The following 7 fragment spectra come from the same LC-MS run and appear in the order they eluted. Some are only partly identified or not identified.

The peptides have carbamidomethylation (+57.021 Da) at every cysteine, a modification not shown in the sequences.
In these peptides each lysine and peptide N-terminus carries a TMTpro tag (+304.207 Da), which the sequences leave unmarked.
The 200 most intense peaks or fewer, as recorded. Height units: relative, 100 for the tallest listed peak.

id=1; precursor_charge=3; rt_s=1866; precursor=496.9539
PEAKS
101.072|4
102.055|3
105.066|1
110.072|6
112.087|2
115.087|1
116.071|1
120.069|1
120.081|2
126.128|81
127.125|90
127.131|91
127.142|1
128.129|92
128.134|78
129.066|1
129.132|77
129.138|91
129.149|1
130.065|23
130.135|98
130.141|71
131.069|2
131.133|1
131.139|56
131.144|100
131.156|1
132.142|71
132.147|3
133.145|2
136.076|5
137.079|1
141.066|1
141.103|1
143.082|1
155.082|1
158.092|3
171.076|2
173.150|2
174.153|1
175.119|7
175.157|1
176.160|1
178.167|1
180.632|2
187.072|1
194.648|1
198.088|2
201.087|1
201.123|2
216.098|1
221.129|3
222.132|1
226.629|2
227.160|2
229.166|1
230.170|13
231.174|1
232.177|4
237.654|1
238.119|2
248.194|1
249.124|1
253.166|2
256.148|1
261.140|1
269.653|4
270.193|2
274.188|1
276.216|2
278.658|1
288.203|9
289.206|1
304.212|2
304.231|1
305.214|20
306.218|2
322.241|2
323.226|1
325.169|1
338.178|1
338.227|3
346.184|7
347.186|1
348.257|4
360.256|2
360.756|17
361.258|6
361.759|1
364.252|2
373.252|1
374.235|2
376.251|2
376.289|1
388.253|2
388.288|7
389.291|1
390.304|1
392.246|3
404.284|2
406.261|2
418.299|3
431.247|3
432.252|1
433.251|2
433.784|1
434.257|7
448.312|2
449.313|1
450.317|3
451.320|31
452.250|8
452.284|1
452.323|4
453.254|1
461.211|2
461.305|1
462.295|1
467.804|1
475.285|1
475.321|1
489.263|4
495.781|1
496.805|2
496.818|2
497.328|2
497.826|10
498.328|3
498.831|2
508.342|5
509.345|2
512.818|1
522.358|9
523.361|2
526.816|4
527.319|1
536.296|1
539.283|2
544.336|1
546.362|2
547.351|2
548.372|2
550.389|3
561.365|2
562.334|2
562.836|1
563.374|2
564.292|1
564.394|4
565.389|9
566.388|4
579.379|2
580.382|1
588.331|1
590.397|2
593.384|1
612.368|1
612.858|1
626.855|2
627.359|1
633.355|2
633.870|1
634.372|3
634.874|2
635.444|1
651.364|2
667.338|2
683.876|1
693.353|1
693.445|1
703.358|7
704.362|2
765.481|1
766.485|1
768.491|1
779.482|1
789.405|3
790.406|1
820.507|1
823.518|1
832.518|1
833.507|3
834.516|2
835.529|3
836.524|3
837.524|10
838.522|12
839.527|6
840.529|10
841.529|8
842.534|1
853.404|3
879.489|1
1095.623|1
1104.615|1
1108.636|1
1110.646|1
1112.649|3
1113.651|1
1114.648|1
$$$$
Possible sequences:
- M[Oxidation]SQADLAK picked at isotope +1 (very strong, 99%)
Bond coverage: 6 of 7
Source protein: Multiprotein-bridging factor 1c (MBF1C, Q9LV58)
Location: 100-107
Species: Arabidopsis thaliana
Measured neutral mass: 1487.840 Da (M+1 peak)
Fragment matches:
imm. Q 101.072
tag reporter 126.128
tag reporter 127.125
tag reporter 127.131
tag reporter 128.129
tag reporter 128.134
tag reporter 129.132
tag reporter 129.138
tag reporter 130.135
tag reporter 130.141
tag reporter 131.133
tag reporter 131.139
tag reporter 131.144
tag reporter 132.142
tag reporter 132.147
tag reporter 133.145
y2-17^2+ 253.166
cleaved tag 305.214
cleaved tag isotope 306.218
y1 451.320
b1 452.250
y1 isotope 452.323
b1 isotope 453.254
y6^2+ 475.285
y2 522.358
y2 isotope 523.361
b2 539.283
y3 635.444
b3 667.338
b5-64 789.405
b5-64 isotope 790.406
b5 853.404

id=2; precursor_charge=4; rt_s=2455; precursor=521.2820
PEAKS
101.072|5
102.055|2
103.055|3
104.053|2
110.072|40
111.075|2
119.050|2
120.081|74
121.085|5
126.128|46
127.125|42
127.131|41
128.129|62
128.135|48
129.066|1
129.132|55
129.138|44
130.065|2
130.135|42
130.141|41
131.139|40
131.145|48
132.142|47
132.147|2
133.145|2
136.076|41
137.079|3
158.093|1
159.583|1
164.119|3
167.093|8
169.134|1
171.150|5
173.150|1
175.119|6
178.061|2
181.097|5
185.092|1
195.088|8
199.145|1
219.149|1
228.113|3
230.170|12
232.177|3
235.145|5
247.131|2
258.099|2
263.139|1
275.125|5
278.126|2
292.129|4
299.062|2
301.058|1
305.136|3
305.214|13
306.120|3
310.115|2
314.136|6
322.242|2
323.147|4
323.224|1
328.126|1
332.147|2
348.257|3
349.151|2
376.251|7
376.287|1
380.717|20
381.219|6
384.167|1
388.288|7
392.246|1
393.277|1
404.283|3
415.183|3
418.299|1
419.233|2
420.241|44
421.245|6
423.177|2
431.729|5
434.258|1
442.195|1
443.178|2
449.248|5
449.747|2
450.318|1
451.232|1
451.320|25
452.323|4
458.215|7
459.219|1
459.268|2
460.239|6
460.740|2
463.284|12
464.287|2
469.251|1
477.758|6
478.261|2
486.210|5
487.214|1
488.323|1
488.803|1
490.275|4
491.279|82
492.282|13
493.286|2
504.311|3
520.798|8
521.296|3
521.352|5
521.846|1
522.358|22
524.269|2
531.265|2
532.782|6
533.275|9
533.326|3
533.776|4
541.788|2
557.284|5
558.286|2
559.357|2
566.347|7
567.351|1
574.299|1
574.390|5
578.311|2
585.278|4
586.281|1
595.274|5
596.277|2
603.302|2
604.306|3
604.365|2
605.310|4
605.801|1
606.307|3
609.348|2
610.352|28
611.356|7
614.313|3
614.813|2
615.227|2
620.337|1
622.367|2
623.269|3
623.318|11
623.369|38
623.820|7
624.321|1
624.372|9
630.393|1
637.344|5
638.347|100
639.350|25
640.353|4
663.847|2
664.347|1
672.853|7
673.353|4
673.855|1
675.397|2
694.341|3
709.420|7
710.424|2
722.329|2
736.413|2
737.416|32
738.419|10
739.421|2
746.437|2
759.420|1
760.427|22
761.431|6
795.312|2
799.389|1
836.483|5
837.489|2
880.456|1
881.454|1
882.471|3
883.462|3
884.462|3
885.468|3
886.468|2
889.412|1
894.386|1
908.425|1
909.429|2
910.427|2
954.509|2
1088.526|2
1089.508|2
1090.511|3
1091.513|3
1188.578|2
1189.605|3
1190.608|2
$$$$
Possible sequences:
- DAFVVYQGHHGDK picked at isotope +1 (very strong, 99%)
Bond coverage: 12 of 12
Measured neutral mass: 2081.099 Da (M+1 peak)
Fragment matches:
imm. Q 101.072
imm. H 110.072
imm. H isotope 111.075
imm. F 120.081
imm. F isotope 121.085
tag reporter 126.128
tag reporter 127.125
tag reporter 127.131
tag reporter 128.129
tag reporter 128.135
tag reporter 129.132
tag reporter 129.138
tag reporter 130.135
tag reporter 130.141
tag reporter 131.139
tag reporter 131.145
tag reporter 132.142
tag reporter 132.147
tag reporter 133.145
imm. Y 136.076
imm. Y isotope 137.079
internal GH-28 167.093
internal VV-28 171.150
internal GH 195.088
internal VV 199.145
internal VY-28 235.145
internal HH-28 247.131
internal VY 263.139
internal HH 275.125
internal YQ 292.129
cleaved tag 305.214
internal HGD 310.115
internal QGH 323.147
internal GHH 332.147
internal YQG 349.151
y4^2+ 380.717
y4^2+ isotope 381.219
a1 392.246
b1 420.241
b1 isotope 421.245
y5^2+ 449.248
y5^2+ isotope 449.747
y1 451.320
y1 isotope 452.323
a2 463.284
a2 isotope 464.287
y6^2+ 477.758
y6^2+ isotope 478.261
internal YQGH 486.210
internal YQGH isotope 487.214
b2 491.279
b2 isotope 492.282
b2 2nd isotope 493.286
y7-18^2+ 532.782
y7-17^2+ 533.275
y7-17^2+ isotope 533.776
y7^2+ 541.788
y2 566.347
y2 isotope 567.351
a3 610.352
a3 isotope 611.356
y8-18^2+ 614.313
y8-18^2+ isotope 614.813
b3-18 620.337
y8^2+ 623.318
y3 623.369
y8^2+ isotope 623.820
y8^2+ 2nd isotope 624.321
y3 isotope 624.372
b3 638.347
b3 isotope 639.350
b3 2nd isotope 640.353
y9-18^2+ 663.847
y9-18^2+ isotope 664.347
y9^2+ 672.853
y9^2+ isotope 673.353
y9^2+ 2nd isotope 673.855
a4 709.420
a4 isotope 710.424
b4 737.416
b4 isotope 738.419
b4 2nd isotope 739.421
y4 760.427
y4 isotope 761.431
b5 836.483
b5 isotope 837.489
y5-17 880.456
y5-17 isotope 881.454
y6 954.509

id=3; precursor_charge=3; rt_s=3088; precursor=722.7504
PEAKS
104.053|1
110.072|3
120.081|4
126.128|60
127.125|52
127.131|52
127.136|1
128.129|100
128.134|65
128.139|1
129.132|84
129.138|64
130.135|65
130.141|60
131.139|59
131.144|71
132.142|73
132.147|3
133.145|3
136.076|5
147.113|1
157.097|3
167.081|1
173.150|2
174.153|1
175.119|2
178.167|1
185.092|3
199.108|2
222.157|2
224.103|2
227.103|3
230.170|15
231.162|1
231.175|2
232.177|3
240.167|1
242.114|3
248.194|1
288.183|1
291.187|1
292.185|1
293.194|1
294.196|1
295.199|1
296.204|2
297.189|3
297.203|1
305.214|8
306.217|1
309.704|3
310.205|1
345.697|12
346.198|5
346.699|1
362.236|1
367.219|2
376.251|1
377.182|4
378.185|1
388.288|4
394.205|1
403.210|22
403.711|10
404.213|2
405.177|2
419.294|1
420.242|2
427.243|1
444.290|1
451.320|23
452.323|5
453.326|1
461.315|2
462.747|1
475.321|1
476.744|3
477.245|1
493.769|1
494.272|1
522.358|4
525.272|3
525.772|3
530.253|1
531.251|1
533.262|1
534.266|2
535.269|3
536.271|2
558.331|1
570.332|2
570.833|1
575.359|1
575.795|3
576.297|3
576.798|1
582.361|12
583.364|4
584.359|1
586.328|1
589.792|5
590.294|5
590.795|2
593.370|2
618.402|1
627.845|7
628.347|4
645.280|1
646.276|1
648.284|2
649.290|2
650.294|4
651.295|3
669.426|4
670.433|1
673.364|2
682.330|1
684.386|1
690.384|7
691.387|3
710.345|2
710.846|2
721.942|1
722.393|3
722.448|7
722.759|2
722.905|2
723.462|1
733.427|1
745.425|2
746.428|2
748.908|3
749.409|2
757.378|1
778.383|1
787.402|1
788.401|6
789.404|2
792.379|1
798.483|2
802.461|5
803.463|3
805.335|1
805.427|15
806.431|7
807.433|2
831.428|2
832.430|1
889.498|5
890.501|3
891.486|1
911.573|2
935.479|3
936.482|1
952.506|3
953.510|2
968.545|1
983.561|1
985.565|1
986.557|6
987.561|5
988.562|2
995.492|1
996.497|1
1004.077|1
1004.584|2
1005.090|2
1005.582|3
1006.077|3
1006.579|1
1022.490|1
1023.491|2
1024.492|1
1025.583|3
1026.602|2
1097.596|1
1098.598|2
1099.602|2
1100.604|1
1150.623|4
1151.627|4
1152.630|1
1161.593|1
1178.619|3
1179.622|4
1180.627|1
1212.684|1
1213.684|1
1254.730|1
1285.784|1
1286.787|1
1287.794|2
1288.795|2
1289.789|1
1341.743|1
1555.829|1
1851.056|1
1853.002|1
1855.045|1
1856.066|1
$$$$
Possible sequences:
- GKTEDDIEFAK picked at isotope +1 (very strong, 99%)
Bond coverage: 7 of 10
Measured neutral mass: 2165.229 Da (M+1 peak)
Fragment matches:
imm. F 120.081
tag reporter 126.128
tag reporter 127.125
tag reporter 127.131
tag reporter 127.136
tag reporter 128.129
tag reporter 128.134
tag reporter 128.139
tag reporter 129.132
tag reporter 129.138
tag reporter 130.135
tag reporter 130.141
tag reporter 131.139
tag reporter 131.144
tag reporter 132.142
tag reporter 132.147
tag reporter 133.145
cleaved tag 305.214
cleaved tag isotope 306.217
b1 362.236
y1 451.320
y1 isotope 452.323
y1 2nd isotope 453.326
y2 522.358
b5^2+ 570.332
b5^2+ isotope 570.833
b6^2+ 627.845
b6^2+ isotope 628.347
y3 669.426
y3 isotope 670.433
b7^2+ 684.386
b8^2+ 748.908
b8^2+ isotope 749.409

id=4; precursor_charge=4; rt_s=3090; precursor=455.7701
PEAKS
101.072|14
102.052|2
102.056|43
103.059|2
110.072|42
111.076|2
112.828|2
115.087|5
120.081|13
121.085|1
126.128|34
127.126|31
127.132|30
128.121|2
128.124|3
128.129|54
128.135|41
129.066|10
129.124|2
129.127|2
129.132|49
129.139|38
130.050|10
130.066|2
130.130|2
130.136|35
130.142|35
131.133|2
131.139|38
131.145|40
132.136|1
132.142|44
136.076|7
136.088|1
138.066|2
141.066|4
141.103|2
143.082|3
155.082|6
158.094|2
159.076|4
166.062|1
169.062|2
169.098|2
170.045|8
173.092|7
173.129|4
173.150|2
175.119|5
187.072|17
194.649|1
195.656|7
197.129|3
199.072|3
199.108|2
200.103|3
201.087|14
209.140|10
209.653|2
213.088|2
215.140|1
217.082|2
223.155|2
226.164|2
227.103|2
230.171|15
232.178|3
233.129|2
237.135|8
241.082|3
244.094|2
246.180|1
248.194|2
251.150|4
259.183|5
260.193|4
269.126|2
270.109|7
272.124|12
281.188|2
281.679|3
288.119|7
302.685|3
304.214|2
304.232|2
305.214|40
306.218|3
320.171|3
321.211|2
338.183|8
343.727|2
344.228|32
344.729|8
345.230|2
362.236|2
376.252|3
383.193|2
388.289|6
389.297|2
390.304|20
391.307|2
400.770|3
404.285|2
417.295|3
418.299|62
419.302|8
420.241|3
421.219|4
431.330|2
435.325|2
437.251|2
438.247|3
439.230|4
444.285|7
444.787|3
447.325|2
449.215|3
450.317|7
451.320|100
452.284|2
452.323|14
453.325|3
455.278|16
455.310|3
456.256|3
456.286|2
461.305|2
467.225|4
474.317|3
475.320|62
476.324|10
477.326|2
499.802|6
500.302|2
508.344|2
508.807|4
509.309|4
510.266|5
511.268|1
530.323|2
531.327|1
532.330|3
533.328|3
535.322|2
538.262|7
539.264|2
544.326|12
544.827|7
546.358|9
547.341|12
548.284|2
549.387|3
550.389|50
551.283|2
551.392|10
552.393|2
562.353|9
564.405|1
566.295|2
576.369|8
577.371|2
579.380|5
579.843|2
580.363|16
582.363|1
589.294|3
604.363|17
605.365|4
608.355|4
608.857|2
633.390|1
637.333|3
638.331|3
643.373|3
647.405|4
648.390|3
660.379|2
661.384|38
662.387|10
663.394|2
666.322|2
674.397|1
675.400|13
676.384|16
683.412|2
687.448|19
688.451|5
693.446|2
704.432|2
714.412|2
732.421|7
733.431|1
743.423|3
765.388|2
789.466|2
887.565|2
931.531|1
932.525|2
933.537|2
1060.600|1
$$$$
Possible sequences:
- LGEGAAESLHVK picked at isotope +1 (very strong, 99%)
Bond coverage: 11 of 11
Source protein: Fructose-bisphosphate aldolase 6, cytosolic (FBA6, Q9SJQ9)
Location: 343-354
Species: Arabidopsis thaliana
Measured neutral mass: 1819.051 Da (M+1 peak)
Fragment matches:
internal GA-28 101.072
imm. E 102.056
imm. E isotope 103.059
imm. H 110.072
imm. H isotope 111.076
internal AA-28 115.087
tag reporter 126.128
tag reporter 127.126
tag reporter 127.132
tag reporter 128.124
tag reporter 128.129
tag reporter 128.135
internal GA 129.066
tag reporter 129.124
tag reporter 129.127
tag reporter 129.132
tag reporter 129.139
tag reporter 130.130
tag reporter 130.136
tag reporter 130.142
tag reporter 131.133
tag reporter 131.139
tag reporter 131.145
tag reporter 132.136
tag reporter 132.142
internal AA 143.082
internal GE-28 159.076
internal GE-18 169.062
internal AE-28 173.092
internal GE 187.072
internal ES-18 199.072
internal GAA 200.103
internal AE 201.087
internal HV-28 209.140
internal ES 217.082
internal LH-28 223.155
y1^2+ 226.164
internal HV 237.135
internal GEG 244.094
internal LH 251.150
internal AES-18 270.109
internal AAE 272.124
internal AES 288.119
cleaved tag 305.214
cleaved tag isotope 306.218
internal SLH-18 320.171
internal SLH 338.183
y3^2+ 344.228
y3^2+ isotope 344.729
y3^2+ 2nd isotope 345.230
a1 390.304
a1 isotope 391.307
y4^2+ 400.770
b1 418.299
b1 isotope 419.302
internal SLHV 437.251
y5^2+ 444.285
y5^2+ isotope 444.787
a2 447.325
y1 451.320
y1 isotope 452.323
y1 2nd isotope 453.325
internal ESLH 467.225
b2 475.320
b2 isotope 476.324
b2 2nd isotope 477.326
y6-18^2+ 499.802
y6-18^2+ isotope 500.302
y6^2+ 508.807
y6^2+ isotope 509.309
y7-18^2+ 535.322
y7^2+ 544.326
y7^2+ isotope 544.827
y2 550.389
y2 isotope 551.392
y2 2nd isotope 552.393
a3 576.369
a3 isotope 577.371
y8^2+ 579.843
b3 604.363
b3 isotope 605.365
y9^2+ 608.355
y9^2+ isotope 608.857
a4 633.390
b4-18 643.373
b4 661.384
b4 isotope 662.387
b4 2nd isotope 663.394
y3 687.448
y3 isotope 688.451
a5 704.432
b5-18 714.412
b5 732.421
b5 isotope 733.431
y5 887.565

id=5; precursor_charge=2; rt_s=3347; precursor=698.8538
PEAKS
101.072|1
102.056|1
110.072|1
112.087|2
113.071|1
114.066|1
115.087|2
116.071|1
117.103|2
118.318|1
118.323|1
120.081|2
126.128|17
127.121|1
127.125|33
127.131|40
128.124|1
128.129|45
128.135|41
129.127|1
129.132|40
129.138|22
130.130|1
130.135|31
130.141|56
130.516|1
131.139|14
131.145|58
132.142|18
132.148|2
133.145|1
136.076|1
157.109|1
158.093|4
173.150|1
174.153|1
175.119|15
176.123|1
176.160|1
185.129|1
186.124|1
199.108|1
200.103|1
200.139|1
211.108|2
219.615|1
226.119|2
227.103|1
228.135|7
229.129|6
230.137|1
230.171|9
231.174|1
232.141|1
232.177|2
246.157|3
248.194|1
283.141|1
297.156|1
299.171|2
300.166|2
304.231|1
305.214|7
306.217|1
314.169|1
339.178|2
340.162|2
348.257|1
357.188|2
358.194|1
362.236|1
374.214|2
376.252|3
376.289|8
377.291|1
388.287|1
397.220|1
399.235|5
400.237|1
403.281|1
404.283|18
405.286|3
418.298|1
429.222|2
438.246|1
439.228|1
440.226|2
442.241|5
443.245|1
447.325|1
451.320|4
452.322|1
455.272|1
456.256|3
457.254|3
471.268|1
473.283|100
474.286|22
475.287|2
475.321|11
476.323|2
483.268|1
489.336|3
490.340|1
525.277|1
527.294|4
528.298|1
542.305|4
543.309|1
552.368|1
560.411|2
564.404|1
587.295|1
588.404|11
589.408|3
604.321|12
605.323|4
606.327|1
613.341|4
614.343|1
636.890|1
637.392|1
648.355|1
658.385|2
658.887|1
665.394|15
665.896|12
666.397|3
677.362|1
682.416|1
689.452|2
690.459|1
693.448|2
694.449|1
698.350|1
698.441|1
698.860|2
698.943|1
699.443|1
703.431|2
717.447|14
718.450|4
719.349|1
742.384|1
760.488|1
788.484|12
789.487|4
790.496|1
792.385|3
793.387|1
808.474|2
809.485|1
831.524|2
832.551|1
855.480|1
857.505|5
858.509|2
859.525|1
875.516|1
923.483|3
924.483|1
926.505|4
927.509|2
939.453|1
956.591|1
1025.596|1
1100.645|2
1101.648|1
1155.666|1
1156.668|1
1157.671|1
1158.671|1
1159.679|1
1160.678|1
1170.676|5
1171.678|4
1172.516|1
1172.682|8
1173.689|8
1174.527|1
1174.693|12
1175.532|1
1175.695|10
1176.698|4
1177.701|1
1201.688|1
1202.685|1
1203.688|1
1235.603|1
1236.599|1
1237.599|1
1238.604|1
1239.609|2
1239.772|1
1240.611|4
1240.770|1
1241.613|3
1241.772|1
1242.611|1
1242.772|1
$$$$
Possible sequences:
- GWEDFPQGR picked at isotope +1 (weak, 40%)
Measured neutral mass: 1395.693 Da (M+1 peak)
Fragment matches:
imm. Q 101.072
imm. E 102.056
imm. R-17 112.087
imm. F 120.081
tag reporter 126.128
tag reporter 127.121
tag reporter 127.125
tag reporter 127.131
tag reporter 128.124
tag reporter 128.129
tag reporter 128.135
tag reporter 129.127
tag reporter 129.132
tag reporter 129.138
tag reporter 130.130
tag reporter 130.135
tag reporter 130.141
tag reporter 131.139
tag reporter 131.145
tag reporter 132.142
tag reporter 132.148
tag reporter 133.145
y1-18 157.109
y1-17 158.093
y1 175.119
y1 isotope 176.123
y4^2+ 229.129
y2 232.141
cleaved tag 305.214
cleaved tag isotope 306.217
b1 362.236
y4-17 440.226
y4 457.254
y5-17 587.295
y5 604.321
y5 isotope 605.323
y5 2nd isotope 606.327
b3 677.362
precursor^2+ 698.350
y6 719.349
b4 792.385
b4 isotope 793.387
b5 939.453

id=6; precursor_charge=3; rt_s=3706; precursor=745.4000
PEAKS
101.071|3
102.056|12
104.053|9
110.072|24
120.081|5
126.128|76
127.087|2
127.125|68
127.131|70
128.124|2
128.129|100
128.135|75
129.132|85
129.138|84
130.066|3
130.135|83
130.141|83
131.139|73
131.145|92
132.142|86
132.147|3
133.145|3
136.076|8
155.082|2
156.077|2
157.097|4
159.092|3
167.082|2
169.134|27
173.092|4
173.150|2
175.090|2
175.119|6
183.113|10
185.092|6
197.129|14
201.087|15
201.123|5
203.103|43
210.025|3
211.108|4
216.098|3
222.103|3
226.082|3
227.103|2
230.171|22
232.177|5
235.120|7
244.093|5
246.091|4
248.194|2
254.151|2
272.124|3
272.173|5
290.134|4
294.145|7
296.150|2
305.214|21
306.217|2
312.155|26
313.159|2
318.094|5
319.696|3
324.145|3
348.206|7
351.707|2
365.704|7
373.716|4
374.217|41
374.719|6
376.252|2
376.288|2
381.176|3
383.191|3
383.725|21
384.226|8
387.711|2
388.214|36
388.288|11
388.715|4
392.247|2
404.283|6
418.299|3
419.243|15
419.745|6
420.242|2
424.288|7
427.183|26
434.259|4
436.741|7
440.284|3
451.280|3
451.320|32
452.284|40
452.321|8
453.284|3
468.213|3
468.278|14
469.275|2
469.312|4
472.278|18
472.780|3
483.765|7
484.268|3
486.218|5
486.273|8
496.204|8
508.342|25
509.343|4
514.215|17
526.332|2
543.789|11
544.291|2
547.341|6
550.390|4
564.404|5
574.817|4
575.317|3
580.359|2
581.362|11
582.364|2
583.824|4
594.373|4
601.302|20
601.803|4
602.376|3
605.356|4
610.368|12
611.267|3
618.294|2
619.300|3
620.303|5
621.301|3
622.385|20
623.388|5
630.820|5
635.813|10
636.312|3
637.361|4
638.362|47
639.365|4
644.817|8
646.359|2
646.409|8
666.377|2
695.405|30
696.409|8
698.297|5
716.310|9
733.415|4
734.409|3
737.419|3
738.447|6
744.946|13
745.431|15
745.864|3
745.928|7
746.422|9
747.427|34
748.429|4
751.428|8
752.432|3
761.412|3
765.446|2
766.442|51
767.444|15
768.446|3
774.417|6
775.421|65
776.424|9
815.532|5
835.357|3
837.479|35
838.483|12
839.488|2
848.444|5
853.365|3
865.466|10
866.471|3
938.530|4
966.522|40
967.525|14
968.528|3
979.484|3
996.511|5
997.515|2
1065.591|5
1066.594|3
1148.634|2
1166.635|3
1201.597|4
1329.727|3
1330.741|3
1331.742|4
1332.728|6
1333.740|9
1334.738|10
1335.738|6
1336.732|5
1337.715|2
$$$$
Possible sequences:
- YLGGAAEVTAMNENGK picked at isotope +1 (very strong, 99%)
Bond coverage: 14 of 15
Measured neutral mass: 2233.178 Da (M+1 peak)
Fragment matches:
imm. E 102.056
imm. M 104.053
tag reporter 126.128
tag reporter 127.125
tag reporter 127.131
tag reporter 128.124
tag reporter 128.129
tag reporter 128.135
tag reporter 129.132
tag reporter 129.138
tag reporter 130.135
tag reporter 130.141
tag reporter 131.139
tag reporter 131.145
tag reporter 132.142
tag reporter 132.147
tag reporter 133.145
imm. Y 136.076
internal AAE 272.124
cleaved tag 305.214
cleaved tag isotope 306.217
a1 440.284
y1 451.320
y1 isotope 452.321
b1 468.278
y2 508.342
y2 isotope 509.343
b2 581.362
b2 isotope 582.364
y3-17 605.356
y3 622.385
y3 isotope 623.388
b4 695.405
b4 isotope 696.409
y4-18 733.415
a5 738.447
y4 751.428
y4 isotope 752.432
b5 766.442
b5 isotope 767.444
b5 2nd isotope 768.446
b6 837.479
b6 isotope 838.483
b6 2nd isotope 839.488
y5-17 848.444
y5 865.466
y5 isotope 866.471
a7 938.530
b7 966.522
b7 isotope 967.525
b7 2nd isotope 968.528
y6-17 979.484
y6 996.511
y6 isotope 997.515
b8 1065.591
b8 isotope 1066.594
b9-18 1148.634
b9 1166.635

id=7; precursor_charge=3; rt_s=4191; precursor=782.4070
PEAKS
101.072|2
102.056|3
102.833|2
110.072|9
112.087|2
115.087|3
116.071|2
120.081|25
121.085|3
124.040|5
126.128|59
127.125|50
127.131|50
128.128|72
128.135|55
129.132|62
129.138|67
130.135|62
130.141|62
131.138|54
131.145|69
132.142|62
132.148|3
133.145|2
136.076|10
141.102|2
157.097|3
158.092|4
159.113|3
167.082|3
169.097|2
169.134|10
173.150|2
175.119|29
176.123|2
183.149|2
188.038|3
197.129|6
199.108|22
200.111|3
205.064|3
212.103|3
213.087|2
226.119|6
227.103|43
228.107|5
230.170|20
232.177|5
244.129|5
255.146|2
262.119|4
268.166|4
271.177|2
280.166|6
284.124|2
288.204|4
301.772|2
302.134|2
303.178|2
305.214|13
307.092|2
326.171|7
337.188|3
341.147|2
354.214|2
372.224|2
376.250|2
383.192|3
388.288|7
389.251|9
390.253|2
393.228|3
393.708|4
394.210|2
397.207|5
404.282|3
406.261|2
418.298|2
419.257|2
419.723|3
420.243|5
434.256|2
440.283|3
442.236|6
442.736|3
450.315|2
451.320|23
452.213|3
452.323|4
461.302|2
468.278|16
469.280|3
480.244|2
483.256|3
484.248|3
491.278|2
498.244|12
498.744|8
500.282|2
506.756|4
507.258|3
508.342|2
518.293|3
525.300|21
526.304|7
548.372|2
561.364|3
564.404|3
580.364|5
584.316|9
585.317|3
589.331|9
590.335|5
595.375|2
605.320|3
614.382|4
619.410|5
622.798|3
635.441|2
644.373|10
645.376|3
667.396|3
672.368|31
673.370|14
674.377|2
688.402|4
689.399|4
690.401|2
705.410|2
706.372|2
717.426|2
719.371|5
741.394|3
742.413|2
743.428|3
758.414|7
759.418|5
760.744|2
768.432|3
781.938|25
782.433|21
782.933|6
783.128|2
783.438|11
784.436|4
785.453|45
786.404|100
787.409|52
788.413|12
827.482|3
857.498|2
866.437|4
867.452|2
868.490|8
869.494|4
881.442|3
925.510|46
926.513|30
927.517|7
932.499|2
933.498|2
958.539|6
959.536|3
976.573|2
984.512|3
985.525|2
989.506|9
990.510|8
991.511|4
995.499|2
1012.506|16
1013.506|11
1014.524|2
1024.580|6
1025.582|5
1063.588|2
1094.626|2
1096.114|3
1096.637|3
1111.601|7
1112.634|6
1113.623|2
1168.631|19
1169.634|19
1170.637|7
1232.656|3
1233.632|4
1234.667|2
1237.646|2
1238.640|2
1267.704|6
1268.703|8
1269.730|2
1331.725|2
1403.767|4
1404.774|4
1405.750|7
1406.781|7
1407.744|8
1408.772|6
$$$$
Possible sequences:
- YGFNPEVGSVGM[Oxidation]PVAETIR picked at isotope +2 (very strong, 99%)
Bond coverage: 13 of 18
Measured neutral mass: 2344.199 Da (M+2 peak)
Fragment matches:
imm. E 102.056
imm. R-17 112.087
imm. F 120.081
imm. F isotope 121.085
tag reporter 126.128
tag reporter 127.125
tag reporter 127.131
tag reporter 128.128
tag reporter 128.135
tag reporter 129.132
tag reporter 129.138
tag reporter 130.135
tag reporter 130.141
tag reporter 131.138
tag reporter 131.145
tag reporter 132.142
tag reporter 132.148
tag reporter 133.145
imm. Y 136.076
internal VG 157.097
y1-17 158.092
internal PV-28 169.134
y1 175.119
y1 isotope 176.123
internal PV 197.129
internal PE-28 199.108
internal PE-28 isotope 200.111
internal GM[Oxidation] 205.064
internal NP 212.103
internal VGS-18 226.119
internal PE 227.103
internal PE isotope 228.107
internal VGS 244.129
internal FN 262.119
internal PVA 268.166
y2-17 271.177
internal AET-18 284.124
y2 288.204
internal AET 302.134
cleaved tag 305.214
internal PEV 326.171
internal NPE 341.147
y3-17 372.224
internal PEVG 383.192
y3 389.251
y3 isotope 390.253
y7^2+ 393.228
internal PVAE 397.207
a1 440.283
b1 468.278
b1 isotope 469.280
y4-18 500.282
y4 518.293
b2 525.300
b2 isotope 526.304
y5 589.331
y5 isotope 590.335
a3 644.373
a3 isotope 645.376
b3 672.368
b3 isotope 673.370
b3 2nd isotope 674.377
y6 688.402
y6 isotope 689.399
y6 2nd isotope 690.401
a4 758.414
a4 isotope 759.418
y7-17 768.432
y7 785.453
b4 786.404
b4 isotope 787.409
b4 2nd isotope 788.413
b5-17 866.437
y8-64 868.490
y8-64 isotope 869.494
y9-64 925.510
y9-64 isotope 926.513
y9-64 2nd isotope 927.517
a6 984.512
y9 989.506
y9 isotope 990.510
y9 2nd isotope 991.511
b6 1012.506
b6 isotope 1013.506
y10-64 1024.580
y10-64 isotope 1025.582
y12-64 1168.631
y12-64 isotope 1169.634
y12-64 2nd isotope 1170.637
y13-64 1267.704
y13-64 isotope 1268.703

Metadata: The sample under study is from Arabidopsis thaliana. Sample conditions: material: seedlings; medium: MS solid medium. The peptides come from proteins digested with trypsin. Note that the data were acquired on Q Exactive HF with HCD fragmentation.